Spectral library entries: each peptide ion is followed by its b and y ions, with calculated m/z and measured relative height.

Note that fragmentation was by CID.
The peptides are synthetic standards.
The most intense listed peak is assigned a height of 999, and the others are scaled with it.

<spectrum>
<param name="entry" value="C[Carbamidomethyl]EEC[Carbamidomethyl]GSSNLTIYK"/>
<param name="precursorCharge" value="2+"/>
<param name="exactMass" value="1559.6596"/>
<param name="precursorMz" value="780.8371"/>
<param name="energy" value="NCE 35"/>
<Mz>290.081 310.176 376.221 419.123 423.260 463.253 524.308 571.779 579.154 636.175 637.392 700.822 723.207 751.435 810.239 838.467 924.282 925.499 982.520 1037.366 1138.414 1142.551 1251.498 1271.594 1400.636 1414.561</Mz>
<rel_int>310 500 20 430 210 20 599 40 300 160 190 20 130 240 30 420 30 310 919 230 150 999 380 879 10 120</rel_int>
<assignment>"b2" "y2" "y6^2+" "b3" "y3" "y8^2+" "y4" "y10^2+" "b4" "b5" "y5" "y12^2+" "b6" "y6" "b7" "y7" "b8" "y8" "y9" "b9" "b10" "y10" "b11" "y11" "y12" "b12"</assignment>
</spectrum>

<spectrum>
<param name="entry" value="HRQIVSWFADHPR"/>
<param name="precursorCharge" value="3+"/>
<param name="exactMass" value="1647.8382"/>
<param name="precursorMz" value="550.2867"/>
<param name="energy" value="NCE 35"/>
<Mz>175.119 205.119 262.632 268.159 272.172 294.167 298.151 317.693 361.209 371.685 409.231 422.226 454.248 464.725 508.241 524.258 527.783 535.310 563.301 595.295 620.815 634.378 678.346 689.344 721.410 737.871 742.363 907.490 928.442 1015.474 1240.622</Mz>
<rel_int>80 80 40 40 360 40 80 240 200 280 599 120 639 320 320 519 799 440 320 999 799 360 80 559 200 80 799 280 160 240 80</rel_int>
<assignment>"y1" "y3^2+" "y4^2+" "b4^2+" "y2" "b2" "y5^2+" "b5^2+" "b6^2+" "y6^2+" "y3" "b3" "b7^2+" "y7^2+" "y8^2+" "y4" "b8^2+" "b4" "b9^2+" "y5" "b10^2+" "b5" "y11^2+" "b11^2+" "b6" "b12^2+" "y6" "b7" "y7" "y8" "b10"</assignment>
</spectrum>

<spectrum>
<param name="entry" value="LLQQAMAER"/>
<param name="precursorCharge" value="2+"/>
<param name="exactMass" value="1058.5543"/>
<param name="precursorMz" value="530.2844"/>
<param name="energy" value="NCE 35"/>
<Mz>175.119 227.175 304.162 355.234 375.199 417.200 473.742 483.293 506.239 554.330 577.276 685.370 705.335 756.407 833.393 885.450 946.477</Mz>
<rel_int>50 170 140 160 390 999 140 120 370 200 350 170 559 70 569 70 20</rel_int>
<assignment>"y1" "b2" "y2" "b3" "y3" "y7^2+" "y8^2+" "b4" "y4" "b5" "y5" "b6" "y6" "b7" "y7" "b8" "y8"</assignment>
</spectrum>

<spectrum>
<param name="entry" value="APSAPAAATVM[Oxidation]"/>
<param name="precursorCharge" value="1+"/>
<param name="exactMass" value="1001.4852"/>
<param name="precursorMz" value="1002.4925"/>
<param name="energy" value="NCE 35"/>
<Mz>327.166 366.169 424.219 437.206 495.256 508.244 566.293 637.330 676.333 738.378 747.371 834.403 837.446 931.455</Mz>
<rel_int>29 29 43 29 188 43 304 290 753 246 275 159 999 58</rel_int>
<assignment>"b4" "y3" "b5" "y4" "b6" "y5" "b7" "b8" "y7" "b9" "y8" "y9" "b10" "y10"</assignment>
</spectrum>